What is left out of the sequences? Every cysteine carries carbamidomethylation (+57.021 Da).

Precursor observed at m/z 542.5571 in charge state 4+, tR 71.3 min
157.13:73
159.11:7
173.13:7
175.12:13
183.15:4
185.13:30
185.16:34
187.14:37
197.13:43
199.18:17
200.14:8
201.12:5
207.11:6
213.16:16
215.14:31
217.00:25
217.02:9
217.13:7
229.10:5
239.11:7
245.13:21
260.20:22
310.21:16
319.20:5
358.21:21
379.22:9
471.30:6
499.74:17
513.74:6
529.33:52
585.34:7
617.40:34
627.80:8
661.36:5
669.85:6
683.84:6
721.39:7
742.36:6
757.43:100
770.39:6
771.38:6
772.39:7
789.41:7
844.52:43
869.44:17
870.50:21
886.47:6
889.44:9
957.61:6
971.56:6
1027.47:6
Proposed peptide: ALVITHGHEDHIGGIPFLLK - probable
Modifications: none; Mass error: +2.0 ppm; Intensity explained: 32%; Cleavages seen: 6 of 19; Source protein: Ribonuclease J (rnj, A0AAX1K145); Residues the ladder does not order: A1-L2, V3-H11, G13-I15, P16-F17, L19-K20
Assignments: 157.13 a2+ | 185.13 b2+ | 187.14 y3++ | 260.20 y2+ | 358.21 int IPF | 471.30 int IPFL | 617.40 y5+ | 661.36 y12-NH3++ | 844.52 y8+ | 957.61 y9+

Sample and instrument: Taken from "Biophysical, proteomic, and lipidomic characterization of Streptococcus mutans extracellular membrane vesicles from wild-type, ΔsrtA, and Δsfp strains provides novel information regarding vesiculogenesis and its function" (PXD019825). Sample organism: Streptococcus mutans serotype C. Sample details: material: cytoplasmic membrane; medium: Terleckyj defined medium; genotype: srtA deletion. The protease used was trypsin. Instrument | Q Exactive HF.